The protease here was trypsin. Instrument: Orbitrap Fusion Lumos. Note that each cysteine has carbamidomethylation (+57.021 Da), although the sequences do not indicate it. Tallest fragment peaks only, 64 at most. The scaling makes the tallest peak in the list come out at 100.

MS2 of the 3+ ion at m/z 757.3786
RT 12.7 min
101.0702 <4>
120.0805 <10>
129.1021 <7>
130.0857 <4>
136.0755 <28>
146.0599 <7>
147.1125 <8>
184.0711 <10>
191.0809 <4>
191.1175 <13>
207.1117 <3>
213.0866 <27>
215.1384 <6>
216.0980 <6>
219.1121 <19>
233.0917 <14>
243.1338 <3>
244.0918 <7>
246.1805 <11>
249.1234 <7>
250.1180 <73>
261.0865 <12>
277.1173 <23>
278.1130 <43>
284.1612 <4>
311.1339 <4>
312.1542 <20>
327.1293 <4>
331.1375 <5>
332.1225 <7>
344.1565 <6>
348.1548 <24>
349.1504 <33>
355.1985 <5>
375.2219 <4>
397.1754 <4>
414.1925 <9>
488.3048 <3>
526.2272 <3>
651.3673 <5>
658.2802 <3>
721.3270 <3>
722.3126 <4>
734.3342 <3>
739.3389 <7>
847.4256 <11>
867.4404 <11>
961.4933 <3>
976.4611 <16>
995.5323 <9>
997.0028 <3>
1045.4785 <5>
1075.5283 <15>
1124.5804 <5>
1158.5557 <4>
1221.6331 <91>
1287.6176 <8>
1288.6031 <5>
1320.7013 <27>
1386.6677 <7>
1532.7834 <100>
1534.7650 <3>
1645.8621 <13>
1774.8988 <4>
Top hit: NYAFEIPDVPEKSEYLEVK, probability 99%
Modified residues: none | Chemical formula: C105H156N22O34 | Calculated mass: 2269.1154 Da | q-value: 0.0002 | Measured neutral mass: 2269.114 Da | Order not fixed by the main ion series: N1-Y2, P7-D8, S13-E14
Peak assignments: 147.1125: y1 | 246.1805: y2 | 375.2219: y3 | 488.3048: y4 | 651.3673: y5 | 867.4404: y7 | 995.5323: y8 | 1124.5804: y9 | 1221.6331: y10 | 1320.7013: y11 | 1532.7834: y13 | 1645.8621: y14 | 1774.8988: y15 | 961.4933: y16²⁺ | 997.0028: y17²⁺ | 278.1130: b2 | 349.1504: b3 | 129.1021: y1-H2O | 130.0857: y1-NH3 | 261.0865: b2-NH3 | 331.1375: b3-H2O | 332.1225: b3-NH3 | 721.3270: b6-NH3 | 1386.6677: b12-NH3 | 250.1180: a2 | 191.1175: AF-CO internal | 213.0866: PD internal | 215.1384: EI-CO internal | 219.1121: AF internal | 243.1338: EI internal | 249.1234: FE-CO internal | 277.1173: FE internal | 312.1542: PDV internal | 348.1548: AFE internal | 355.1985: PEK internal | 734.3342: PEKSEY internal | 120.0805: Imm-F | 136.0755: Imm-Y